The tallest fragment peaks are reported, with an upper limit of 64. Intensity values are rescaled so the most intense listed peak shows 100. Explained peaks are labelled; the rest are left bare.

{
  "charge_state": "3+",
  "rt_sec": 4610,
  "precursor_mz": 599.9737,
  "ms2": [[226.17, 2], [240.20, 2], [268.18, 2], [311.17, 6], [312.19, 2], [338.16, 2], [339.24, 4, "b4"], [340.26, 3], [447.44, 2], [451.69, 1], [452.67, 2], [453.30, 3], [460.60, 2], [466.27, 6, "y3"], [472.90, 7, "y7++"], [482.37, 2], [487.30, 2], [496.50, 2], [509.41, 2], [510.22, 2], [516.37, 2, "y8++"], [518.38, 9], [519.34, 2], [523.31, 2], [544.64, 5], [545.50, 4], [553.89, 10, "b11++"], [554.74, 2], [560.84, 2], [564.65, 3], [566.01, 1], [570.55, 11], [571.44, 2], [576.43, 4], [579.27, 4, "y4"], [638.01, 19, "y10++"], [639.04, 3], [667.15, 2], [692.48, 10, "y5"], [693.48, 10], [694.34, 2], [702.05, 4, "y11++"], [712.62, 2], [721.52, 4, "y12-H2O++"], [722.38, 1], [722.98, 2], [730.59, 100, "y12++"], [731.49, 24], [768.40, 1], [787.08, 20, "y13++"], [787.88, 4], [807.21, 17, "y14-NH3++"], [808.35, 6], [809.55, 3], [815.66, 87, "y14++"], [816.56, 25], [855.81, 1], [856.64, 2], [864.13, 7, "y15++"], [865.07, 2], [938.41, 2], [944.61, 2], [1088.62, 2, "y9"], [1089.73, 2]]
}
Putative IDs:
1. APGIGQWGSHDLLQYR (confident, 99%)
Protein match: Lipoprotein B (mhp390, Q600R4)
Measured neutral mass: 1796.899 Da
Order not fixed by the main ion series: H10-D11, Q14-R16

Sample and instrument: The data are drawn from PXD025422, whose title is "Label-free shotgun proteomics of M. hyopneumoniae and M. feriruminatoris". The study's record names Mesomycoplasma hyopneumoniae 232 and Mycoplasma feriruminatoris. Whole-proteome label-free shotgun comparison of a slow-growing mycoplasma (M. hyopneumoniae) and a fast-growing one (M. feriruminatoris) to study proteome features linked to growth rate. Cells of each species were grown in their own medium, lysed with urea or SDS buffer, with two biological replicates per condition and species. Sample details: strain: 232; material: cells; medium: Hayflick medium without glucose with 0.5% sodium pyruvate; time: 48 h growth. Proteolytic enzyme: trypsin. Which instrument and fragmentation? LTQ Orbitrap Velos and CID. Fragment m/z values are accurate only to about 0.5.